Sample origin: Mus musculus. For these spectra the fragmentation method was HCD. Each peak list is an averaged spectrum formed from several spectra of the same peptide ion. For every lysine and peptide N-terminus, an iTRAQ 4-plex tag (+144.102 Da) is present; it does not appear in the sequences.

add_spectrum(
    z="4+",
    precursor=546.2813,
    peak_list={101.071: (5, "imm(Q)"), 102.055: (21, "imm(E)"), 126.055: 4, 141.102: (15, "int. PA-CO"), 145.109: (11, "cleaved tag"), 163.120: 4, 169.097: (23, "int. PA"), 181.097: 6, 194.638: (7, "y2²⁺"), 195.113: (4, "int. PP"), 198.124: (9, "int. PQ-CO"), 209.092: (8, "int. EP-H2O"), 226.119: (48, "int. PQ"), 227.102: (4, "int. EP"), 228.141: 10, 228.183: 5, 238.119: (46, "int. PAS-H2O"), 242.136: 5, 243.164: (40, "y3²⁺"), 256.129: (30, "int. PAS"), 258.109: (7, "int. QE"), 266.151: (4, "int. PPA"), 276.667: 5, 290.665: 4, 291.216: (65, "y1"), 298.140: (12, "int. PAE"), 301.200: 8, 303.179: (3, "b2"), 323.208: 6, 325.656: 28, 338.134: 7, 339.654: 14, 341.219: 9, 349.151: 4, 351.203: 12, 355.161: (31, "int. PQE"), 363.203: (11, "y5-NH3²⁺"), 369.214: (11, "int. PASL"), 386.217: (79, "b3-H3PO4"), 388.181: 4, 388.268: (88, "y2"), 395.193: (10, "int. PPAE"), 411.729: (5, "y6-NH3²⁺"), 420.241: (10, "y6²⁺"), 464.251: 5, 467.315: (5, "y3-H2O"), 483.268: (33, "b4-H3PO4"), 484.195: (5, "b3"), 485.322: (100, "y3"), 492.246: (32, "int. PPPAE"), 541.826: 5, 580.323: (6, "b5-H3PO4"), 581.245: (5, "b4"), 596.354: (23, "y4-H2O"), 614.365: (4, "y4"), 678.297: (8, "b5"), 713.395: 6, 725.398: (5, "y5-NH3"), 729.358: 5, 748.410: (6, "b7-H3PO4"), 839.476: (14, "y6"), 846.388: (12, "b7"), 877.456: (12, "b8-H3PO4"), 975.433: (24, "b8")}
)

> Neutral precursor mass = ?
Neutral mass = 4 × (m/z − 1.00728) = 2181.096 Da.

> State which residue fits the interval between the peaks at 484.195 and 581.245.
The gap equals 97.050 and corresponds to proline (P), which has a residue mass of 97.053.

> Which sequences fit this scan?
SAT[Phospho]PPPAEPASLPQEPPK
ID confidence: near certain, 98%